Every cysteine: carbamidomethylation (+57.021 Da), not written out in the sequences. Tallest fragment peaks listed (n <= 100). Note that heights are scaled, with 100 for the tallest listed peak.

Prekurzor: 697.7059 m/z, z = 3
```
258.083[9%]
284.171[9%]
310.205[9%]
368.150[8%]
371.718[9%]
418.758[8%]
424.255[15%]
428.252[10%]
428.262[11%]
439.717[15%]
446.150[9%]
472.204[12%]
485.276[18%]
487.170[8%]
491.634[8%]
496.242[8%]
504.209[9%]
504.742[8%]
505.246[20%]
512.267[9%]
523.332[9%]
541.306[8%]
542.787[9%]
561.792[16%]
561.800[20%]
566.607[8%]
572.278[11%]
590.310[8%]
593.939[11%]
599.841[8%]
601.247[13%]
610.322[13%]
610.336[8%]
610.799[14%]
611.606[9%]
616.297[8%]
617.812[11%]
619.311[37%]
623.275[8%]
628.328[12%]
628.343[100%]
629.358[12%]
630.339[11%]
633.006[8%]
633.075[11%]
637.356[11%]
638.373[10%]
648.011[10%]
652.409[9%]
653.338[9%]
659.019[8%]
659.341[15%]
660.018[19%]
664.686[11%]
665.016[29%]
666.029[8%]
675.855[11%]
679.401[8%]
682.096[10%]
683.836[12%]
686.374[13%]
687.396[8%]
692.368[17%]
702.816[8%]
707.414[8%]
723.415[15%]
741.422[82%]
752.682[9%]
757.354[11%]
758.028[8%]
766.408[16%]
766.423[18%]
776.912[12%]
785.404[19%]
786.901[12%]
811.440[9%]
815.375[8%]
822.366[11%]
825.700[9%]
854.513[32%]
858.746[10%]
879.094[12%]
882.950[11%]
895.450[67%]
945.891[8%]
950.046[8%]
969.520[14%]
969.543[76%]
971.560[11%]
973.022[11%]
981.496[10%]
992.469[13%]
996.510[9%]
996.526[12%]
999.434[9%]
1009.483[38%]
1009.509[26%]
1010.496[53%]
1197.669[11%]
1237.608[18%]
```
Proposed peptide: VPINVNEENIDLLSVSAHK
Estimated confidence: high
Not ruled out: nothing close
Mods: none; Error: -2.3 ppm; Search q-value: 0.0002; Source protein: cysteine desulfurase (NEF87_003752, A0ABY6HYR9); Organism: Candidatus Lokiarchaeum; Neutral mass: 2090.096 Da; Stretches of unproven order: P2-N4, V15-A17
Explained peaks:
ion	m/z
y2	284.171
y8-18(2+)	418.758
b4	424.255
internal VNEE	472.204
y9(2+)	485.276
b5	523.332
y5	541.306
y6-18	610.336
y6	628.343
b6	637.356
y18(3+)	664.686
y7-18	723.415
y7	741.422
b7	766.408
y8	854.513
y16-17(2+)	882.950
b8	895.450
y9	969.543
b18(2+)	973.022
a9	981.496
b9-17	992.469
y18(2+)	996.526
b9	1009.483
b11	1237.608

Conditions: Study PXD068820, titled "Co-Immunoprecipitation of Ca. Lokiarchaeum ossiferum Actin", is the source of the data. Sample organism: Candidatus Lokiarchaeum ossiferum. Conditions of this sample: material: formaldehyde-crosslinked cell lysate; treatment: IgG beads (control); extract: immunoprecipitation, on-bead digest. The peptides come from proteins digested with trypsin. Spectrometer: timsTOF HT.